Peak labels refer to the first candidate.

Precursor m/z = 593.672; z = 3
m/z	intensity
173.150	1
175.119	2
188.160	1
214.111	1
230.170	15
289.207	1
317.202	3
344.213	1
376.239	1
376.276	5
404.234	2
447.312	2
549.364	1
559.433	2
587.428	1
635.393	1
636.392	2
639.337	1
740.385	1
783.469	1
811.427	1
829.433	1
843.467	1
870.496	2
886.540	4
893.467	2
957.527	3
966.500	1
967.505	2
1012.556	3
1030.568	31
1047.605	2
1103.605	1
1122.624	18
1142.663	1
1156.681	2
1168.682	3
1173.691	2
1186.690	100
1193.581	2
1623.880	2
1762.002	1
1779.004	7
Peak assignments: 230.170 whole tag, 1779.004 prec, 886.540 b4, 175.119 y1, 559.433 a1, 893.467 y9, 1173.691 b7, 587.428 b1
Hits:
* [+229.1629]-K[+229.1629]PSDSLSVASSSR (0.90)
Modified residues: a TMT 6/10/11-plex tag on the N-terminus and a TMT 6/10/11-plex tag on K1; Monoisotopic mass: 1777.9940 Da; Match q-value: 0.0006; Protein: Protein FAM83B (FAM83B, Q5T0W9); Residues: 418-430; Organism: Homo sapiens; Stretches of unproven order: P2-D4, S5-S7, V8-S12

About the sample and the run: In terms of species, the sample is from Homo sapiens. Cleaved with trypsin. Instrument of acquisition: Q Exactive HF-X. The software merged each recognised isotope cluster into one peak at charge 1.